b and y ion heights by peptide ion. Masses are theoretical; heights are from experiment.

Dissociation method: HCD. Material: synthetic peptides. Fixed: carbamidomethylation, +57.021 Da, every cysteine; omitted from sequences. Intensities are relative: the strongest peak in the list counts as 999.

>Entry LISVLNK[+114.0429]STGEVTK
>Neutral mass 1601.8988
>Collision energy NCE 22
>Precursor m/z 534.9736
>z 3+
# m/z intensité attribution
227.1754 150 b2
248.1605 10 y2
314.2074 10 b3
482.2589 20 y8²⁺
533.2930 30 y5
539.2804 50 y9²⁺
595.8224 110 y10²⁺
634.3406 40 y6
645.3566 40 y11²⁺
688.8726 999 y12²⁺
721.3727 60 y7
745.4147 90 y13²⁺
1077.5535 10 y9
END

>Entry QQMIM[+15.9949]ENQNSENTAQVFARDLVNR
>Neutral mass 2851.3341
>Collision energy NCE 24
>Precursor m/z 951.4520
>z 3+
# m/z intensité attribution
175.1190 91 y1
257.1244 500 b2
386.7249 91 y6²⁺
388.1649 227 b3
495.7776 227 y8²⁺
501.2490 91 b4
501.3144 182 y4
545.3118 136 y9²⁺
609.3411 91 y10²⁺
648.2844 91 b5
752.4050 227 y13²⁺
777.3270 45 b6
816.9263 182 y14²⁺
860.4423 454 y15²⁺
917.4637 636 y16²⁺
981.4930 409 y17²⁺
1038.5145 772 y18²⁺
1103.0358 999 y19²⁺
1176.5535 681 y20²⁺
1233.0955 182 y21²⁺
1298.6157 272 y22²⁺
END

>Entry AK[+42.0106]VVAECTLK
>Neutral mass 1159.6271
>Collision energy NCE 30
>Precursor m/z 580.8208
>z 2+
# m/z intensité attribution
147.1128 20 y1
242.1499 999 b2
260.1969 20 y2
341.2183 320 b3
361.2445 40 y3
440.2867 30 b4
521.2752 90 y4
545.3022 60 y9²⁺
650.3178 120 y5
721.3549 360 y6
820.4233 819 y7
919.4918 959 y8
END

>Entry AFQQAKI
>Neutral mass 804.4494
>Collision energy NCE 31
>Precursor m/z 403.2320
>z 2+
# m/z intensité attribution
132.1019 365 y1
219.1128 602 b2
260.1969 840 y2
331.2340 555 y3
347.1714 206 b3
367.7134 159 y6²⁺
459.2926 507 y4
475.2299 238 b4
546.2671 111 b5
587.3511 999 y5
734.4196 317 y6
END

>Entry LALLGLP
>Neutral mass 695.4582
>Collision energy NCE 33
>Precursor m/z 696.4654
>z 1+
# m/z intensité attribution
185.1284 360 b2
229.1547 999 y2
286.1761 579 y3
298.2125 979 b3
399.2602 170 y4
411.2966 80 b4
468.3181 90 b5
512.3442 60 y5
583.3813 20 y6
END

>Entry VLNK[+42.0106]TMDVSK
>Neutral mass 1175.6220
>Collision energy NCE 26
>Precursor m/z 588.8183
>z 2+
# m/z intensité attribution
147.1128 50 y1
213.1598 340 b2
234.1448 140 y2
327.2027 70 b3
333.2133 70 y3
425.7206 40 y7²⁺
448.2402 80 y4
482.7420 480 y8²⁺
497.3082 90 b4
539.2841 350 y9²⁺
579.2807 120 y5
598.3559 20 b5
680.3284 430 y6
844.4233 40 b7
850.4339 250 y7
943.4918 20 b8
964.4768 999 y8
1077.5609 100 y9
END

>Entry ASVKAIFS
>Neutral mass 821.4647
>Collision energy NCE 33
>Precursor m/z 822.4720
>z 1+
# m/z intensité attribution
159.0764 50 b2
253.1183 70 y2
258.1448 50 b3
386.2398 340 b4
457.2769 999 b5
565.3344 180 y5
570.3610 490 b6
717.4294 130 b7
END

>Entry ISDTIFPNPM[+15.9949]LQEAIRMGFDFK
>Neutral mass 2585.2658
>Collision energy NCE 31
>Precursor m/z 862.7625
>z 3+
# m/z intensité attribution
147.1128 160 y1
201.1234 230 b2
294.1812 410 y2
316.1503 120 b3
409.2082 50 y3
417.1980 480 b4
530.2820 90 b5
613.2980 60 y5
671.3347 40 y11²⁺
677.3505 60 b6
849.9207 500 y14²⁺
906.9422 100 y15²⁺
955.4686 999 y16²⁺
1029.0028 779 y17²⁺
1085.5448 90 y18²⁺
1136.0687 80 y19²⁺
1193.5822 70 y20²⁺
1237.0981 60 y21²⁺
1341.6620 40 y11
1698.8342 40 y14
END

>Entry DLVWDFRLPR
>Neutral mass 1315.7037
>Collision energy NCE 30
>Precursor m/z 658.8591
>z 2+
# m/z intensité attribution
175.1190 70 y1
229.1183 300 b2
272.1717 80 y2
328.1867 120 b3
344.7163 999 y5²⁺
385.2558 60 y3
495.2694 110 y7²⁺
514.2660 30 b4
544.8036 100 y8²⁺
601.3456 849 y9²⁺
688.4253 120 y5
803.4523 50 y6
932.4625 50 b7
989.5316 40 y7
1142.5994 30 b9
END

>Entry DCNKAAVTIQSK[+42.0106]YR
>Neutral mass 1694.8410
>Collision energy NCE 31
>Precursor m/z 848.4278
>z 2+
# m/z intensité attribution
175.1190 80 y1
276.0649 280 b2
390.1078 50 b3
518.2028 50 b4
589.2399 260 b5
595.3198 100 y4
653.8775 50 y11²⁺
660.2770 190 b6
710.8990 90 y12²⁺
723.3784 180 y5
759.3454 120 b7
790.9143 80 y13²⁺
836.4625 180 y6
937.5101 679 y7
1036.5786 509 y8
1107.6157 999 y9
1178.6528 909 y10
1306.7478 40 y11
END

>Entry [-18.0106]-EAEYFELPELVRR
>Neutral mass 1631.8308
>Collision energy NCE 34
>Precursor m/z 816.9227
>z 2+
# m/z intensité attribution
175.1190 639 y1
183.0764 70 b2
312.1190 340 b3
331.2201 60 y2
385.2376 420 y6²⁺
430.2885 50 y3
441.7796 769 y7²⁺
475.1823 999 b4
506.3009 120 y8²⁺
543.3726 200 y4
579.8351 170 y9²⁺
622.2507 430 b5
661.3668 500 y10²⁺
672.4152 40 y5
725.8881 50 y11²⁺
751.2933 190 b6
769.4679 559 y6
864.3774 30 b7
882.5519 130 y7
1011.5945 110 y8
1158.6630 70 y9
1458.7263 100 b12
END

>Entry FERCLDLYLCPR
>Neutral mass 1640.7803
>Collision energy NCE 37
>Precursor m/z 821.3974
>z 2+
# m/z intensité attribution
175.1190 421 y1
272.1717 815 y2
277.1183 381 b2
432.2024 447 y3
433.2194 683 b3
467.7262 171 b7²⁺
545.2864 184 y4
683.3419 999 y10²⁺
708.3497 579 y5
934.4451 631 b7
936.4608 973 y7
1049.5448 736 y8
1097.5084 749 b8
1209.5754 907 y9
1210.5925 762 b9
END

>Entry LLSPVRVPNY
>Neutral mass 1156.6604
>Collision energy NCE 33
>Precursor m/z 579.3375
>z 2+
# m/z intensité attribution
182.0812 100 y1
227.1754 350 b2
296.1241 20 y2
314.2074 80 b3
393.1768 110 y3
422.7374 200 y7²⁺
466.2534 40 y8²⁺
492.2453 30 y4
648.3464 70 y5
666.4297 40 b6
747.4148 100 y6
765.4981 40 b7
844.4676 569 y7
931.4996 999 y8
976.5938 50 b9
1044.5836 70 y9
END